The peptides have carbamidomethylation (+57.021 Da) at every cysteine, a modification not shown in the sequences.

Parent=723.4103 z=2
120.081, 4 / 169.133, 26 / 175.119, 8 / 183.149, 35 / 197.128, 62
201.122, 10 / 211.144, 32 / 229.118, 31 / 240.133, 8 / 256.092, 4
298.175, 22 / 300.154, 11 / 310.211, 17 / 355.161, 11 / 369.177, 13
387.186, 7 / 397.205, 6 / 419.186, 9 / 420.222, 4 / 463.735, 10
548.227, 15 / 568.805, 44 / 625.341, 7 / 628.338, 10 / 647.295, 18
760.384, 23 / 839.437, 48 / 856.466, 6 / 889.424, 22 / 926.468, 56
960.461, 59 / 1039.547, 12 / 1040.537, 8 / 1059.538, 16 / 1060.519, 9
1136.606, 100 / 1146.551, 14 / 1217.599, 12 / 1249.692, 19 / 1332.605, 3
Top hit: VPLPISPNPENLR [99%]
Mods: none | Elemental formula: C65H108N18O19 | Calculated mass: 1444.8038 Da | Error: +1.5 ppm | Matched intensity: 63% | Backbone bonds with an ion: 7 of 12 | Protein: Riboflavin biosynthesis protein RibBA (ribBA, A0A9R0NVB0)
Peak assignments:
1136.606  y10
197.128  b2
926.468  y8
839.437  y7
568.805  y10++
183.149  internal PL-CO
211.144  internal PL
169.133  a2
298.175  internal PIS
1249.692  y11
310.211  b3
1039.547  y9
628.338  y5
201.122  internal IS
463.735  y8++
175.119  y1
625.341  y11++
420.222  y7++

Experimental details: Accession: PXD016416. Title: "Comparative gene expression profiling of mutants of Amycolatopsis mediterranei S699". Sample origin: Amycolatopsis mediterranei S699. Conditions of this sample: material: cells. The protein sample was treated with trypsin for digestion. The measurements were made on Q Exactive.